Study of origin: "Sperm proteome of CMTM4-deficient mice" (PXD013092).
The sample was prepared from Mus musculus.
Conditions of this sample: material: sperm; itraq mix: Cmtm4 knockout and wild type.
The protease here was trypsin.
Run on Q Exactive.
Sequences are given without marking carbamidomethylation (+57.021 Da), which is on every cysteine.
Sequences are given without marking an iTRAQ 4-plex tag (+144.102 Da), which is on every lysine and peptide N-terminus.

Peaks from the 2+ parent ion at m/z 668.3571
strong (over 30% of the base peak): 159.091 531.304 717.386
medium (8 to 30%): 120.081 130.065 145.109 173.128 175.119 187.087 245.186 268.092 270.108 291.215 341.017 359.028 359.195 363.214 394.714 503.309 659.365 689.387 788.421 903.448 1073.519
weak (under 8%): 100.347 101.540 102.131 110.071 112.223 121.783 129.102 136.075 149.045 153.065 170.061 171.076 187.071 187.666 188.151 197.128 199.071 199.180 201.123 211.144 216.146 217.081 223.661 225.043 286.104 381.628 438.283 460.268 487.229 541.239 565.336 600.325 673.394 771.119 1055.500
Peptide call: AFPAWADTSIL
Probability: 0.99
Monoisotopic mass: 1334.6992 Da; Precursor error: +0.3 ppm; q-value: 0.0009; Protein match: Methylmalonate-semialdehyde/malonate-semialdehyde dehydrogenase [acylating], mitochondrial (Aldh6a1, Q9EQ20); Protein positions: 89-99; Protein's organism: Mus musculus; Order not shown by the fragments: T8-S9
Annotation:
ion	m/z
imm F	120.08
intact tag	145.11
imm W	159.09
internal SI-CO	173.13
internal AD	187.07
a1	188.15
internal DT-H2O	199.07
internal SI	201.12
b1	216.15
internal DT	217.08
y2	245.19
b2	363.21
b3	460.27
a4	503.31
b4	531.30
internal PAWAD	541.24
a5	689.39
b5	717.39
b6	788.42
b7	903.45
b9-H2O	1073.52